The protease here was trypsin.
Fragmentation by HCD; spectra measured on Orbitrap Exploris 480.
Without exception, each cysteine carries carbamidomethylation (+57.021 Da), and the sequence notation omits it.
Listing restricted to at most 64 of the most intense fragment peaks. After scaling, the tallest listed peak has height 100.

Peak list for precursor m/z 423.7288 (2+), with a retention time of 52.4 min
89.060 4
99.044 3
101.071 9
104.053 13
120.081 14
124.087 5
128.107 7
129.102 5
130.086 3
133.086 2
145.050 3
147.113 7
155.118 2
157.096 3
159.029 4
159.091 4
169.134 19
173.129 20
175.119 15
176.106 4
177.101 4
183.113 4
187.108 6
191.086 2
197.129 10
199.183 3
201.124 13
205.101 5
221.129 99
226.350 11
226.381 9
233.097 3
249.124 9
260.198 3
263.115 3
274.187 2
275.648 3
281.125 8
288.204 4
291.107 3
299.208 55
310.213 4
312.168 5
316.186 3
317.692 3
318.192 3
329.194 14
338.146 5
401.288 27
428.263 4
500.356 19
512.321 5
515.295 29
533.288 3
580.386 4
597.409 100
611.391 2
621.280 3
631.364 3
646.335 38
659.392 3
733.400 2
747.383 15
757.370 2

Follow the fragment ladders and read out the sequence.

Precursor m/z 423.7288, charge 2+, neutral mass 845.443 Da.

y ions, from the C-terminus, starting at water plus a proton (19.018):
y1 175.119: +156.101 = R
y3 329.194: +154.075 = a gap that could be G + P
y4 428.263: +99.069 = V
y5 515.295: +87.032 = S
y6 646.335: +131.040 = M
y7 747.383: +101.048 = T
What is left from the last y ion to MH+: 99.07 = V

Reading, N- to C-terminus: VTMSV[154.075 Da]R (unresolved stretches are given as masses).

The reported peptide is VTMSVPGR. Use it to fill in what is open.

- PG: calculated 154.074, observed 154.075
Its calculated mass is 845.443 Da, and the precursor gives 845.443.

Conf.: 99%
Marked peaks:
- imm(M), 104.053
- a2+, 173.129
- y1+, 175.119
- b2-H2O+, 183.113
- b2+, 201.124
- y3-NH3+, 312.168
- y3+, 329.194
- y4+, 428.263
- y5+, 515.295
- y6+, 646.335
- y7+, 747.383